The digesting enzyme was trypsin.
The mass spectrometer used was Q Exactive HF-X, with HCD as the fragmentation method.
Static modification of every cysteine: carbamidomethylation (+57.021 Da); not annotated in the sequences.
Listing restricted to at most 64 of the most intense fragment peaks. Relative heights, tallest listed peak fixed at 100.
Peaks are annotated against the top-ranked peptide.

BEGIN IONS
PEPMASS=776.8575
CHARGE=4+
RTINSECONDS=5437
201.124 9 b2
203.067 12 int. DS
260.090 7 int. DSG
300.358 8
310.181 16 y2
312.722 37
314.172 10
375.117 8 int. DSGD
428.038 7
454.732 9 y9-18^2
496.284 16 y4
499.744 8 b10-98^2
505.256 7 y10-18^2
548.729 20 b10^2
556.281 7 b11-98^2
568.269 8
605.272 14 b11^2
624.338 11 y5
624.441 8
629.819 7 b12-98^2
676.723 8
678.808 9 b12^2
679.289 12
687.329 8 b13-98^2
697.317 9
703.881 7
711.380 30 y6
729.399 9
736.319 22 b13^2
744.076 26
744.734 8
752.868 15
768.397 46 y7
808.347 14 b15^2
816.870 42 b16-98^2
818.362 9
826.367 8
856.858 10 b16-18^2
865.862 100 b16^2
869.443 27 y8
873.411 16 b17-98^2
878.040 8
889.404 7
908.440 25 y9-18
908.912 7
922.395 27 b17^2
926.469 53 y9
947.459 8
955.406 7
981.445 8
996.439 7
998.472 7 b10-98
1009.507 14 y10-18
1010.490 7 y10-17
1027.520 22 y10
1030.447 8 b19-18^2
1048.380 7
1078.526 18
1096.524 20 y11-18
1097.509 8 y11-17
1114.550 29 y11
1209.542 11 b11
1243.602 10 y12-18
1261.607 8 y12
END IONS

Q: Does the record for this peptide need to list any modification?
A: Yes, it is modified: phosphorylation on S5, a heavy SILAC label on R6 and a heavy SILAC label on R29.

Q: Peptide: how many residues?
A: Length: 29 residues.

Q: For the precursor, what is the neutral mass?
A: 3103.401 Da, which is the difference m/z − 1.00728 multiplied by 4.

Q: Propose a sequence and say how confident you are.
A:
#1 SLGHS[Phospho]R[Label:13C(6)]GEADLFDSGDIFSTGTGSQSVER[Label:13C(6)] | 95%